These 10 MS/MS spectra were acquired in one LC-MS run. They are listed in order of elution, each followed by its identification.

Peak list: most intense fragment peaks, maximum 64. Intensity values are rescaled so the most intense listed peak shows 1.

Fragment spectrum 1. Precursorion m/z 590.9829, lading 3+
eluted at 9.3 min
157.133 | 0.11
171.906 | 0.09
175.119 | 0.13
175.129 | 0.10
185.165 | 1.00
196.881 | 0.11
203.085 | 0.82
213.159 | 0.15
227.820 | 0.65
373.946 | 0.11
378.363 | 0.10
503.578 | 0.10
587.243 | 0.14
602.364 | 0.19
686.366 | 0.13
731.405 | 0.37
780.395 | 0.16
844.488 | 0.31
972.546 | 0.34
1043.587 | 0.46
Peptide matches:
1. LVDGTNQAQIELDKAR (90%)
Molecular formula: C74H127N23O27 | Calculated monoisotopic mass: 1769.9272 Da | Mass error: -0.2 ppm | Bonds covered: 7 of 15
Peak annotations:
157.133 | 0.11 unknown
171.906 | 0.09 unknown
175.119 | 0.13 y1
175.129 | 0.10 unknown
185.165 | 1.00 a2
196.881 | 0.11 unknown
203.085 | 0.82 unknown
213.159 | 0.15 b2
227.820 | 0.65 unknown
373.946 | 0.11 unknown
378.363 | 0.10 unknown
503.578 | 0.10 unknown
587.243 | 0.14 unknown
602.364 | 0.19 y5
686.366 | 0.13 unknown
731.405 | 0.37 y6
780.395 | 0.16 unknown
844.488 | 0.31 y7
972.546 | 0.34 y8
1043.587 | 0.46 y9

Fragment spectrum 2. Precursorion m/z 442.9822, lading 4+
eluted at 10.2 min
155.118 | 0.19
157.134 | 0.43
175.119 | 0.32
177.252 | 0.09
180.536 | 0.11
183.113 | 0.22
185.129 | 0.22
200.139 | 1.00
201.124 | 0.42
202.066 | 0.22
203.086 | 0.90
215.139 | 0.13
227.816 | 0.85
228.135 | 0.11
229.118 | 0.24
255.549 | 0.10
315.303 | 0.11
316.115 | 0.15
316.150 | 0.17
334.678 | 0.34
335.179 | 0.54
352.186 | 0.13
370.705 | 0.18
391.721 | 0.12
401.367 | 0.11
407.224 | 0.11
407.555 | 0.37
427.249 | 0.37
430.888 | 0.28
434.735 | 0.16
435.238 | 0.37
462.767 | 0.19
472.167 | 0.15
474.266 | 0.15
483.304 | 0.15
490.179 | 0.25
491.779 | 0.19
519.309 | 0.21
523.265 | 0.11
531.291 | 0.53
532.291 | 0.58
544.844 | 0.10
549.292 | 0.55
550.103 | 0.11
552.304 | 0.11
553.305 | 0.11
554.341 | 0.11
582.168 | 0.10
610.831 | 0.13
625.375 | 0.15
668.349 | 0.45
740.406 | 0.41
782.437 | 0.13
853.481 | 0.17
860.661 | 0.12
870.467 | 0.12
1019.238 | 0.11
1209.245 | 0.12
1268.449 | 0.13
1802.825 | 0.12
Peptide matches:
1. SSAEDIELALDAAHKAK (99%)
Molecular formula: C75H125N21O28 | Calculated monoisotopic mass: 1767.9003 Da | Mass error: -0.3 ppm | Bonds covered: 9 of 16
Peak annotations:
155.118 | 0.19 unknown
157.134 | 0.43 unknown
175.119 | 0.32 unknown
177.252 | 0.09 unknown
180.536 | 0.11 unknown
183.113 | 0.22 unknown
185.129 | 0.22 unknown
200.139 | 1.00 y2-H2O
201.124 | 0.42 y2-NH3
202.066 | 0.22 unknown
203.086 | 0.90 unknown
215.139 | 0.13 unknown
227.816 | 0.85 unknown
228.135 | 0.11 unknown
229.118 | 0.24 unknown
255.549 | 0.10 unknown
315.303 | 0.11 unknown
316.115 | 0.15 internal AED
316.150 | 0.17 unknown
334.678 | 0.34 unknown
335.179 | 0.54 unknown
352.186 | 0.13 unknown
370.705 | 0.18 y7^2
391.721 | 0.12 unknown
401.367 | 0.11 unknown
407.224 | 0.11 unknown
407.555 | 0.37 unknown
427.249 | 0.37 y8^2
430.888 | 0.28 unknown
434.735 | 0.16 unknown
435.238 | 0.37 unknown
462.767 | 0.19 y9^2
472.167 | 0.15 b5-H2O
474.266 | 0.15 unknown
483.304 | 0.15 y4
490.179 | 0.25 b5
491.779 | 0.19 unknown
519.309 | 0.21 y10^2
523.265 | 0.11 unknown
531.291 | 0.53 unknown
532.291 | 0.58 y15^3
544.844 | 0.10 unknown
549.292 | 0.55 unknown
550.103 | 0.11 unknown
552.304 | 0.11 unknown
553.305 | 0.11 unknown
554.341 | 0.11 y5
582.168 | 0.10 unknown
610.831 | 0.13 unknown
625.375 | 0.15 y6
668.349 | 0.45 unknown
740.406 | 0.41 y7
782.437 | 0.13 unknown
853.481 | 0.17 y8
860.661 | 0.12 unknown
870.467 | 0.12 unknown
1019.238 | 0.11 unknown
1209.245 | 0.12 unknown
1268.449 | 0.13 unknown
1802.825 | 0.12 unknown

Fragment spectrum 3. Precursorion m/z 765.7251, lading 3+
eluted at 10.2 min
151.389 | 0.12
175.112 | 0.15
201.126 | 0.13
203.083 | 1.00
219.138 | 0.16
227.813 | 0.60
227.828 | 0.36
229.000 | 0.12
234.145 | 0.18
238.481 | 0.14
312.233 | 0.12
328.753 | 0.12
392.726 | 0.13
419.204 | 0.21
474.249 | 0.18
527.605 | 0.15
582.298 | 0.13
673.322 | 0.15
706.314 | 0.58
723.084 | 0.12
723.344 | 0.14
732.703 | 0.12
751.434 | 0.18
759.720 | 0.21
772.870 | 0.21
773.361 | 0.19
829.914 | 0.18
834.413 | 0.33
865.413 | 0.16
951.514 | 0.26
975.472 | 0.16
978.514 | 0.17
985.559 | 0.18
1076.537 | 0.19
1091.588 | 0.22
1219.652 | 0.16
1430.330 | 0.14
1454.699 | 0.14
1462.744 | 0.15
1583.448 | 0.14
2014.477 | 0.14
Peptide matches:
1. RFDTGEKIEGPNAELYQLSK (90%)
Molecular formula: C101H159N27O34 | Calculated monoisotopic mass: 2294.1543 Da | Mass error: -0.4 ppm | Bonds covered: 8 of 19
Peak annotations:
151.389 | 0.12 unknown
175.112 | 0.15 unknown
201.126 | 0.13 unknown
203.083 | 1.00 unknown
219.138 | 0.16 unknown
227.813 | 0.60 unknown
227.828 | 0.36 unknown
229.000 | 0.12 unknown
234.145 | 0.18 y2
238.481 | 0.14 unknown
312.233 | 0.12 unknown
328.753 | 0.12 unknown
392.726 | 0.13 unknown
419.204 | 0.21 b3
474.249 | 0.18 b8^2
527.605 | 0.15 unknown
582.298 | 0.13 unknown
673.322 | 0.15 unknown
706.314 | 0.58 b6
723.084 | 0.12 unknown
723.344 | 0.14 unknown
732.703 | 0.12 unknown
751.434 | 0.18 y6
759.720 | 0.21 precursor-H2O^3
772.870 | 0.21 b14^2
773.361 | 0.19 unknown
829.914 | 0.18 unknown
834.413 | 0.33 b7
865.413 | 0.16 unknown
951.514 | 0.26 y8
975.472 | 0.16 unknown
978.514 | 0.17 unknown
985.559 | 0.18 unknown
1076.537 | 0.19 b9
1091.588 | 0.22 unknown
1219.652 | 0.16 unknown
1430.330 | 0.14 unknown
1454.699 | 0.14 unknown
1462.744 | 0.15 unknown
1583.448 | 0.14 unknown
2014.477 | 0.14 unknown

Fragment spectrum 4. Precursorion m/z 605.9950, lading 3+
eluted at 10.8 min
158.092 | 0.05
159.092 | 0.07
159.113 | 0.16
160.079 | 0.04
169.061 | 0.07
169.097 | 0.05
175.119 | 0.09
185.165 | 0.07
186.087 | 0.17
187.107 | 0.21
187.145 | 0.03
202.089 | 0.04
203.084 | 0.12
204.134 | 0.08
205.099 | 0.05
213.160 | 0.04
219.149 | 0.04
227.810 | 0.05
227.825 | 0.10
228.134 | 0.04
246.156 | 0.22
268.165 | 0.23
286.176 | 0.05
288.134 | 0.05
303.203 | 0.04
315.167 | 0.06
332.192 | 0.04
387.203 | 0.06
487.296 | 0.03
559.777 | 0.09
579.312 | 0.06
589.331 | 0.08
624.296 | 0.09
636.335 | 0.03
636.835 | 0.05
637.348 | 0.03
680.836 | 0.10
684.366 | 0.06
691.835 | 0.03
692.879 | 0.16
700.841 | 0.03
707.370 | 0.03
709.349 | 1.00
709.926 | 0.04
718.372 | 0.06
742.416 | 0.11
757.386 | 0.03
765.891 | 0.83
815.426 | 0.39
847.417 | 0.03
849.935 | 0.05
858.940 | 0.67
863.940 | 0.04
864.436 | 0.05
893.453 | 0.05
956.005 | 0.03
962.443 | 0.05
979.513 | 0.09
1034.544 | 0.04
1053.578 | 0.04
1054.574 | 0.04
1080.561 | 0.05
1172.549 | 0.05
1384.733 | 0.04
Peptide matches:
1. ANFVLNAVAREEAVQGK (90%)
Molecular formula: C79H130N24O25 | Calculated monoisotopic mass: 1814.9639 Da | Mass error: -0.4 ppm | Bonds covered: 7 of 16
Peak annotations:
158.092 | 0.05 a2
159.092 | 0.07 unknown
159.113 | 0.16 unknown
160.079 | 0.04 unknown
169.061 | 0.07 b2-NH3
169.097 | 0.05 unknown
175.119 | 0.09 unknown
185.165 | 0.07 unknown
186.087 | 0.17 b2
187.107 | 0.21 y2-NH3
187.145 | 0.03 unknown
202.089 | 0.04 unknown
203.084 | 0.12 unknown
204.134 | 0.08 y2
205.099 | 0.05 unknown
213.160 | 0.04 unknown
219.149 | 0.04 unknown
227.810 | 0.05 unknown
227.825 | 0.10 unknown
228.134 | 0.04 unknown
246.156 | 0.22 unknown
268.165 | 0.23 unknown
286.176 | 0.05 unknown
288.134 | 0.05 unknown
303.203 | 0.04 unknown
315.167 | 0.06 y3-NH3
332.192 | 0.04 y3
387.203 | 0.06 unknown
487.296 | 0.03 unknown
559.777 | 0.09 unknown
579.312 | 0.06 y11^2
589.331 | 0.08 unknown
624.296 | 0.09 unknown
636.335 | 0.03 y12^2
636.835 | 0.05 y12^2 isotope
637.348 | 0.03 unknown
680.836 | 0.10 unknown
684.366 | 0.06 b13-H2O^2
691.835 | 0.03 unknown
692.879 | 0.16 y13^2
700.841 | 0.03 unknown
707.370 | 0.03 unknown
709.349 | 1.00 unknown
709.926 | 0.04 unknown
718.372 | 0.06 unknown
742.416 | 0.11 y14^2
757.386 | 0.03 unknown
765.891 | 0.83 unknown
815.426 | 0.39 unknown
847.417 | 0.03 unknown
849.935 | 0.05 unknown
858.940 | 0.67 unknown
863.940 | 0.04 unknown
864.436 | 0.05 unknown
893.453 | 0.05 unknown
956.005 | 0.03 unknown
962.443 | 0.05 unknown
979.513 | 0.09 unknown
1034.544 | 0.04 unknown
1053.578 | 0.04 unknown
1054.574 | 0.04 unknown
1080.561 | 0.05 unknown
1172.549 | 0.05 unknown
1384.733 | 0.04 y13

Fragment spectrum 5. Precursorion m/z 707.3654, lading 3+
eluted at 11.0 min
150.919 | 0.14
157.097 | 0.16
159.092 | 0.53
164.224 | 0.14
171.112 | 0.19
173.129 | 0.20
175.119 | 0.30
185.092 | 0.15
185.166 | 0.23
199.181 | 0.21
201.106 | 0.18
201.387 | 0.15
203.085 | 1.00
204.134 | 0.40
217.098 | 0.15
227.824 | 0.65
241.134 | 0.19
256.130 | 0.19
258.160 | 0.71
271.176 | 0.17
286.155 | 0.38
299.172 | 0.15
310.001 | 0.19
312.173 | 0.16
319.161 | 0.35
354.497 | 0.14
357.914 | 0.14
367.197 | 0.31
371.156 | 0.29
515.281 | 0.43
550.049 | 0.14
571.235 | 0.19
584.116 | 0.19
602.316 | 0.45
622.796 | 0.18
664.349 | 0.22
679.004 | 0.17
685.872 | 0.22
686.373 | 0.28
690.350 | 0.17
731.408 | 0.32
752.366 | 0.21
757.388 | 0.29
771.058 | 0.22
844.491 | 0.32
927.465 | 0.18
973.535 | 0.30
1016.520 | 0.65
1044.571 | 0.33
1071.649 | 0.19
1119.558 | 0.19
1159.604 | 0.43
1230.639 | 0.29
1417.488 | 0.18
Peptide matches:
1. WVAPVKGQYFDNISPVDGK (90%)
Molecular formula: C99H146N24O28 | Calculated monoisotopic mass: 2119.0738 Da | Mass error: +0.2 ppm | Bonds covered: 5 of 18
Peak annotations:
150.919 | 0.14 unknown
157.097 | 0.16 unknown
159.092 | 0.53 imm. W
164.224 | 0.14 unknown
171.112 | 0.19 unknown
173.129 | 0.20 unknown
175.119 | 0.30 unknown
185.092 | 0.15 unknown
185.166 | 0.23 unknown
199.181 | 0.21 unknown
201.106 | 0.18 y4-NH3^2
201.387 | 0.15 unknown
203.085 | 1.00 unknown
204.134 | 0.40 y2
217.098 | 0.15 unknown
227.824 | 0.65 unknown
241.134 | 0.19 unknown
256.130 | 0.19 unknown
258.160 | 0.71 a2
271.176 | 0.17 unknown
286.155 | 0.38 b2
299.172 | 0.15 unknown
310.001 | 0.19 unknown
312.173 | 0.16 unknown
319.161 | 0.35 y3
354.497 | 0.14 unknown
357.914 | 0.14 unknown
367.197 | 0.31 unknown
371.156 | 0.29 unknown
515.281 | 0.43 y5
550.049 | 0.14 unknown
571.235 | 0.19 unknown
584.116 | 0.19 unknown
602.316 | 0.45 y6
622.796 | 0.18 unknown
664.349 | 0.22 unknown
679.004 | 0.17 unknown
685.872 | 0.22 unknown
686.373 | 0.28 unknown
690.350 | 0.17 unknown
731.408 | 0.32 unknown
752.366 | 0.21 unknown
757.388 | 0.29 unknown
771.058 | 0.22 unknown
844.491 | 0.32 unknown
927.465 | 0.18 unknown
973.535 | 0.30 unknown
1016.520 | 0.65 unknown
1044.571 | 0.33 unknown
1071.649 | 0.19 unknown
1119.558 | 0.19 unknown
1159.604 | 0.43 unknown
1230.639 | 0.29 unknown
1417.488 | 0.18 unknown

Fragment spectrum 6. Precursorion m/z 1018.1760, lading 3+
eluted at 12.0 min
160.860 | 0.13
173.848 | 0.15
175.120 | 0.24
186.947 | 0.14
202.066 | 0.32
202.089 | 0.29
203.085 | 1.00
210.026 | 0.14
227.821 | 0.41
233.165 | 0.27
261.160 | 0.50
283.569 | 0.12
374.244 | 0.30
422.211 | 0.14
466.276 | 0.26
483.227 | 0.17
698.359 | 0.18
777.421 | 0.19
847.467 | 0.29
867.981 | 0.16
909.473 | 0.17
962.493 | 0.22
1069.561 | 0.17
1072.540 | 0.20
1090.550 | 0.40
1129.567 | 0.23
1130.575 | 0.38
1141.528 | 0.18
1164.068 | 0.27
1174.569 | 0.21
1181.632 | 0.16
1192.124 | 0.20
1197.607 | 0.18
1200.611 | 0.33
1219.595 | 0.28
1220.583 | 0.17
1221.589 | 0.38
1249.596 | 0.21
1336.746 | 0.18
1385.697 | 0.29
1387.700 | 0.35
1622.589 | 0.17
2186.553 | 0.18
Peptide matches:
1. AVHNYLTVGNQIGYSTIMQDASVTVNTR (90%)
Molecular formula: C131H210N38O44S | Calculated monoisotopic mass: 3051.5084 Da | Mass error: -0.7 ppm | Bonds covered: 9 of 27
Peak annotations:
160.860 | 0.13 unknown
173.848 | 0.15 unknown
175.120 | 0.24 y1
186.947 | 0.14 unknown
202.066 | 0.32 unknown
202.089 | 0.29 unknown
203.085 | 1.00 unknown
210.026 | 0.14 unknown
227.821 | 0.41 unknown
233.165 | 0.27 unknown
261.160 | 0.50 unknown
283.569 | 0.12 unknown
374.244 | 0.30 unknown
422.211 | 0.14 b4
466.276 | 0.26 unknown
483.227 | 0.17 unknown
698.359 | 0.18 b6
777.421 | 0.19 unknown
847.467 | 0.29 y8
867.981 | 0.16 unknown
909.473 | 0.17 unknown
962.493 | 0.22 y9
1069.561 | 0.17 b10
1072.540 | 0.20 y10-H2O
1090.550 | 0.40 y10
1129.567 | 0.23 unknown
1130.575 | 0.38 unknown
1141.528 | 0.18 unknown
1164.068 | 0.27 unknown
1174.569 | 0.21 unknown
1181.632 | 0.16 unknown
1192.124 | 0.20 unknown
1197.607 | 0.18 b11
1200.611 | 0.33 unknown
1219.595 | 0.28 unknown
1220.583 | 0.17 unknown
1221.589 | 0.38 y11
1249.596 | 0.21 unknown
1336.746 | 0.18 unknown
1385.697 | 0.29 unknown
1387.700 | 0.35 unknown
1622.589 | 0.17 unknown
2186.553 | 0.18 unknown

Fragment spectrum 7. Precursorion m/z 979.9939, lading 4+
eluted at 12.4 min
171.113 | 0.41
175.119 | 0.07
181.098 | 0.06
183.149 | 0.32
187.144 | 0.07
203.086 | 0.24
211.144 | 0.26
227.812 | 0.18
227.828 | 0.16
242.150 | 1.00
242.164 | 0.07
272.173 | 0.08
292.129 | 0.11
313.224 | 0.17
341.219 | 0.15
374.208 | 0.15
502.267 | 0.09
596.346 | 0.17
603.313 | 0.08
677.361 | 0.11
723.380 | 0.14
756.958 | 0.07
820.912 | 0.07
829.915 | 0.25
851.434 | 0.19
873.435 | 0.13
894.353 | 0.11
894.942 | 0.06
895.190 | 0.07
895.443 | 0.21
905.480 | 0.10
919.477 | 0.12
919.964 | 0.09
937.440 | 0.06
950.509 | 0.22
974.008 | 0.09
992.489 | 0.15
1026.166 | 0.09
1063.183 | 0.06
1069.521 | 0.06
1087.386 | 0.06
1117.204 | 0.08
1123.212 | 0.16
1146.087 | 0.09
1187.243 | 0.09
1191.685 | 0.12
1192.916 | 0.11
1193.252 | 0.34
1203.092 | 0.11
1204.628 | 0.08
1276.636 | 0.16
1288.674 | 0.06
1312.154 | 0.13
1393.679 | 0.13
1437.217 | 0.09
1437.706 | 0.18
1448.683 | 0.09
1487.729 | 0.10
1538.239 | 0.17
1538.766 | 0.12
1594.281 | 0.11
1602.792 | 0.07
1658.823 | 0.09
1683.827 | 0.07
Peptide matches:
1. AVAVPIYQTTSYAFDNTQHGADLFDLKVQGNIYTR (99%)
Molecular formula: C177H266N46O55 | Calculated monoisotopic mass: 3915.9432 Da | Mass error: +0.8 ppm | Bonds covered: 17 of 34
Peak annotations:
171.113 | 0.41 b2
175.119 | 0.07 y1
181.098 | 0.06 unknown
183.149 | 0.32 internal PI-CO
187.144 | 0.07 unknown
203.086 | 0.24 unknown
211.144 | 0.26 internal PI
227.812 | 0.18 unknown
227.828 | 0.16 unknown
242.150 | 1.00 b3
242.164 | 0.07 unknown
272.173 | 0.08 unknown
292.129 | 0.11 internal YQ
313.224 | 0.17 a4
341.219 | 0.15 b4
374.208 | 0.15 internal PIY
502.267 | 0.09 internal PIYQ
596.346 | 0.17 y10^2
603.313 | 0.08 internal PIYQT
677.361 | 0.11 unknown
723.380 | 0.14 y6
756.958 | 0.07 unknown
820.912 | 0.07 unknown
829.915 | 0.25 unknown
851.434 | 0.19 y7
873.435 | 0.13 unknown
894.353 | 0.11 unknown
894.942 | 0.06 unknown
895.190 | 0.07 unknown
895.443 | 0.21 unknown
905.480 | 0.10 y16^2
919.477 | 0.12 unknown
919.964 | 0.09 unknown
937.440 | 0.06 unknown
950.509 | 0.22 y8
974.008 | 0.09 y17^2
992.489 | 0.15 unknown
1026.166 | 0.09 unknown
1063.183 | 0.06 unknown
1069.521 | 0.06 unknown
1087.386 | 0.06 unknown
1117.204 | 0.08 unknown
1123.212 | 0.16 unknown
1146.087 | 0.09 unknown
1187.243 | 0.09 unknown
1191.685 | 0.12 y10
1192.916 | 0.11 y31^3
1193.252 | 0.34 y31^3 isotope
1203.092 | 0.11 y21^2
1204.628 | 0.08 unknown
1276.636 | 0.16 y22^2
1288.674 | 0.06 unknown
1312.154 | 0.13 y23^2
1393.679 | 0.13 y24^2
1437.217 | 0.09 unknown
1437.706 | 0.18 unknown
1448.683 | 0.09 unknown
1487.729 | 0.10 y26^2
1538.239 | 0.17 y27^2
1538.766 | 0.12 unknown
1594.281 | 0.11 unknown
1602.792 | 0.07 unknown
1658.823 | 0.09 unknown
1683.827 | 0.07 y29^2

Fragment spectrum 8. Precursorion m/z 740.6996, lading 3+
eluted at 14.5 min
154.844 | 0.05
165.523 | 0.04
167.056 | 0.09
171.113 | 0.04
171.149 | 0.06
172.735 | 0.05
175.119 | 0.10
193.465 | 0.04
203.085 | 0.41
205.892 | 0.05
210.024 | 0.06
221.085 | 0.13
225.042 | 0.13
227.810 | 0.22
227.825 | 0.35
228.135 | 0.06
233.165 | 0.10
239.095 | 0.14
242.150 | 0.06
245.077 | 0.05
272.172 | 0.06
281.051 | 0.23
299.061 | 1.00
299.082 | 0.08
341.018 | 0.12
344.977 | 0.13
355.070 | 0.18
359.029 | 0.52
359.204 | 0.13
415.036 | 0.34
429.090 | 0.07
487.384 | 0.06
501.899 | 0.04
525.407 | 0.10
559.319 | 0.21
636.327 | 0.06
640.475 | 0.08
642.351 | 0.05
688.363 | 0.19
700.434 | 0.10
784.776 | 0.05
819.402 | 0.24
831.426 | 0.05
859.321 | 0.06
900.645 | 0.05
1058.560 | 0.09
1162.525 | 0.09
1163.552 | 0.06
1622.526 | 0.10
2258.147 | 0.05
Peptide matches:
1. FINVDLENIDEVMESLSPR (90%)
Molecular formula: C96H154N24O34S | Calculated monoisotopic mass: 2219.0780 Da | Mass error: -0.5 ppm | Bonds covered: 8 of 18
Peak annotations:
154.844 | 0.05 unknown
165.523 | 0.04 unknown
167.056 | 0.09 unknown
171.113 | 0.04 unknown
171.149 | 0.06 unknown
172.735 | 0.05 unknown
175.119 | 0.10 y1
193.465 | 0.04 unknown
203.085 | 0.41 unknown
205.892 | 0.05 unknown
210.024 | 0.06 unknown
221.085 | 0.13 unknown
225.042 | 0.13 unknown
227.810 | 0.22 unknown
227.825 | 0.35 unknown
228.135 | 0.06 y4-NH3^2
233.165 | 0.10 a2
239.095 | 0.14 unknown
242.150 | 0.06 unknown
245.077 | 0.05 unknown
272.172 | 0.06 y2
281.051 | 0.23 unknown
299.061 | 1.00 unknown
299.082 | 0.08 unknown
341.018 | 0.12 unknown
344.977 | 0.13 unknown
355.070 | 0.18 unknown
359.029 | 0.52 unknown
359.204 | 0.13 y3
415.036 | 0.34 unknown
429.090 | 0.07 unknown
487.384 | 0.06 unknown
501.899 | 0.04 unknown
525.407 | 0.10 unknown
559.319 | 0.21 y5
636.327 | 0.06 unknown
640.475 | 0.08 unknown
642.351 | 0.05 unknown
688.363 | 0.19 y6
700.434 | 0.10 unknown
784.776 | 0.05 unknown
819.402 | 0.24 y7
831.426 | 0.05 b7
859.321 | 0.06 unknown
900.645 | 0.05 unknown
1058.560 | 0.09 b9
1162.525 | 0.09 unknown
1163.552 | 0.06 unknown
1622.526 | 0.10 unknown
2258.147 | 0.05 unknown

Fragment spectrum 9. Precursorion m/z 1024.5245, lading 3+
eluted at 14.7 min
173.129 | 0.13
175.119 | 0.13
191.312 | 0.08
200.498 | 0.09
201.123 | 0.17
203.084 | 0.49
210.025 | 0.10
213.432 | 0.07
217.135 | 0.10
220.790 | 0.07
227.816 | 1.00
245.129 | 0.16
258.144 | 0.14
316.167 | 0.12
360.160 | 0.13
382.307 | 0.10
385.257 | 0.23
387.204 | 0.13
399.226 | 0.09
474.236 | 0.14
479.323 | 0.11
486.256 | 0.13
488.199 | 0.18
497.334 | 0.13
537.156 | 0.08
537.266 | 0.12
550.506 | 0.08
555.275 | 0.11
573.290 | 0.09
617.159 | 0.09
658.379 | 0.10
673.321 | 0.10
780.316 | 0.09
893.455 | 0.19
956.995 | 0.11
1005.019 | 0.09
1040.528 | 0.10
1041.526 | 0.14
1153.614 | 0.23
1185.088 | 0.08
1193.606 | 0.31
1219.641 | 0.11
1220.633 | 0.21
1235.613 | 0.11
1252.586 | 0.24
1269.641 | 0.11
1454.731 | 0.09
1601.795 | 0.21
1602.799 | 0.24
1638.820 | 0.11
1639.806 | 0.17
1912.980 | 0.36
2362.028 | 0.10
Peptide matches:
1. SLGIDSIPFAASPTIFWDLFGEQGHPIR (90%)
Molecular formula: C144H211N35O40 | Calculated monoisotopic mass: 3070.5553 Da | Mass error: -1.2 ppm | Bonds covered: 13 of 27
Peak annotations:
173.129 | 0.13 a2
175.119 | 0.13 y1
191.312 | 0.08 unknown
200.498 | 0.09 unknown
201.123 | 0.17 b2
203.084 | 0.49 unknown
210.025 | 0.10 unknown
213.432 | 0.07 unknown
217.135 | 0.10 unknown
220.790 | 0.07 unknown
227.816 | 1.00 unknown
245.129 | 0.16 unknown
258.144 | 0.14 b3
316.167 | 0.12 internal PFA
360.160 | 0.13 unknown
382.307 | 0.10 unknown
385.257 | 0.23 y3
387.204 | 0.13 internal PFAA
399.226 | 0.09 internal LGID
474.236 | 0.14 internal PFAAS
479.323 | 0.11 unknown
486.256 | 0.13 b5
488.199 | 0.18 unknown
497.334 | 0.13 unknown
537.156 | 0.08 unknown
537.266 | 0.12 unknown
550.506 | 0.08 unknown
555.275 | 0.11 b6-H2O
573.290 | 0.09 b6
617.159 | 0.09 unknown
658.379 | 0.10 unknown
673.321 | 0.10 unknown
780.316 | 0.09 unknown
893.455 | 0.19 y8
956.995 | 0.11 y16^2
1005.019 | 0.09 unknown
1040.528 | 0.10 y9
1041.526 | 0.14 unknown
1153.614 | 0.23 y10
1185.088 | 0.08 y21-NH3^2
1193.606 | 0.31 y21^2
1219.641 | 0.11 unknown
1220.633 | 0.21 unknown
1235.613 | 0.11 unknown
1252.586 | 0.24 unknown
1269.641 | 0.11 unknown
1454.731 | 0.09 y12
1601.795 | 0.21 y13
1602.799 | 0.24 y13 isotope
1638.820 | 0.11 unknown
1639.806 | 0.17 unknown
1912.980 | 0.36 y16
2362.028 | 0.10 unknown

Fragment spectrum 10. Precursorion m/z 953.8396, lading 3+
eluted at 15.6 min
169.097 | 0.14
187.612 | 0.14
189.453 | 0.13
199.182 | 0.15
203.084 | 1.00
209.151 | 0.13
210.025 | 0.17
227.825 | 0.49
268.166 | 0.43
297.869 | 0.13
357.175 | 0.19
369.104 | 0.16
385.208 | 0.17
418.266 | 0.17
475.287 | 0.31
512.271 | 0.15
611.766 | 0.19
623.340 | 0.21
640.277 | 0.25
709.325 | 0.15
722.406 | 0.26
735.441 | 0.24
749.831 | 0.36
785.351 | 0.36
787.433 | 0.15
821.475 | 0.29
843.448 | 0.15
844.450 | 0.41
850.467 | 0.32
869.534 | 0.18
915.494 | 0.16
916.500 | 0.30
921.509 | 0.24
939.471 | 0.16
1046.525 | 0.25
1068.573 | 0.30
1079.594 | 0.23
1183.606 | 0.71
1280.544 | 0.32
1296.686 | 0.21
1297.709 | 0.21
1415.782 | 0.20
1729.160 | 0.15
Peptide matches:
1. VSVPLPTDVVVADAAEIDFADFLGSLAK (90%)
Molecular formula: C131H207N29O42 | Calculated monoisotopic mass: 2858.4953 Da | Mass error: +0.6 ppm | Bonds covered: 8 of 27
Peak annotations:
169.097 | 0.14 b2-H2O
187.612 | 0.14 unknown
189.453 | 0.13 unknown
199.182 | 0.15 unknown
203.084 | 1.00 unknown
209.151 | 0.13 unknown
210.025 | 0.17 unknown
227.825 | 0.49 unknown
268.166 | 0.43 b3-H2O
297.869 | 0.13 unknown
357.175 | 0.19 internal VADA
369.104 | 0.16 unknown
385.208 | 0.17 internal VVAD
418.266 | 0.17 y4
475.287 | 0.31 y5
512.271 | 0.15 internal PTDVV
611.766 | 0.19 unknown
623.340 | 0.21 internal PLPTDV
640.277 | 0.25 unknown
709.325 | 0.15 unknown
722.406 | 0.26 unknown
735.441 | 0.24 y7
749.831 | 0.36 unknown
785.351 | 0.36 unknown
787.433 | 0.15 unknown
821.475 | 0.29 unknown
843.448 | 0.15 unknown
844.450 | 0.41 unknown
850.467 | 0.32 y8
869.534 | 0.18 unknown
915.494 | 0.16 unknown
916.500 | 0.30 unknown
921.509 | 0.24 y9
939.471 | 0.16 unknown
1046.525 | 0.25 unknown
1068.573 | 0.30 y10
1079.594 | 0.23 unknown
1183.606 | 0.71 y11
1280.544 | 0.32 unknown
1296.686 | 0.21 y12
1297.709 | 0.21 unknown
1415.782 | 0.20 unknown
1729.160 | 0.15 unknown
Further peaks fit a co-eluting peptide: FPDPM[+15.9949]M[+15.9949]NPYLGFAALLMAGIDGIQNK (3+), giving y7 = 787.433, y8 = 844.450, y9 = 915.494, y10 = 1046.525

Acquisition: The digestion used trypsin. Instrument: Orbitrap Exploris 240.